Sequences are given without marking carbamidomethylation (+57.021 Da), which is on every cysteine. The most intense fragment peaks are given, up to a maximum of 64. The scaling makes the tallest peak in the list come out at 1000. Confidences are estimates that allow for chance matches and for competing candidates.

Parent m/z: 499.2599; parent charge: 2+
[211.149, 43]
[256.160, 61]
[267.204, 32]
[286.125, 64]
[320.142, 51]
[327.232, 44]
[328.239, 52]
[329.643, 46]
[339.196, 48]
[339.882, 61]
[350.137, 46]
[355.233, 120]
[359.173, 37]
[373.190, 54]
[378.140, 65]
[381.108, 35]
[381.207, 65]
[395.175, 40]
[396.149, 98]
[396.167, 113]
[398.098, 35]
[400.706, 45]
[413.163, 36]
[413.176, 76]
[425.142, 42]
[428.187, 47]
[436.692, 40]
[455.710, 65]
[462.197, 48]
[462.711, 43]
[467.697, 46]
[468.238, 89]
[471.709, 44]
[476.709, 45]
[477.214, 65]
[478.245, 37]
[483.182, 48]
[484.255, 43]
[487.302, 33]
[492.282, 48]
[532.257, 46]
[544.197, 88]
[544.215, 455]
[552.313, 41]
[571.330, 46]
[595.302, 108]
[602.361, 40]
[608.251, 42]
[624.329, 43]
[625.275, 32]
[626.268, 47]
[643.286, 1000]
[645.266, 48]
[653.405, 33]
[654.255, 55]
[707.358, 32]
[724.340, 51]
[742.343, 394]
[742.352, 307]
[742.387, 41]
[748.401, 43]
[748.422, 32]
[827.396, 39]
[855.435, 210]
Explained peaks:
413.176 → y3 +QHE
544.215 → y4 +M
643.286 → y5 +V
742.352 → y6 +V
855.435 → y7 +L
355.233 → b4
396.149 → y3-NH3
625.275 → y5-H2O
724.340 → y6-H2O
359.173 → VMQ internal
Candidates, best first:
1) AALVVMQHE (99%)
Chemical formula: C43H72N12O13S
Intensity explained: 44%
Protein match: GntR-family transcriptional regulator (CCNA_01487, A0A0H3C875)
Measured neutral mass: 996.505 Da
Termini: one end was not made by the enzyme
Order not fixed by the main ion series: Q7-E9

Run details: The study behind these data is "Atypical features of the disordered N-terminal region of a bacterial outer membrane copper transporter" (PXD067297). The sample comes from Caulobacter vibrioides NA1000. Sample details: strain: NA1000; medium: PYE. Peptides were generated by digestion with trypsin. Measured on timsTOF Pro.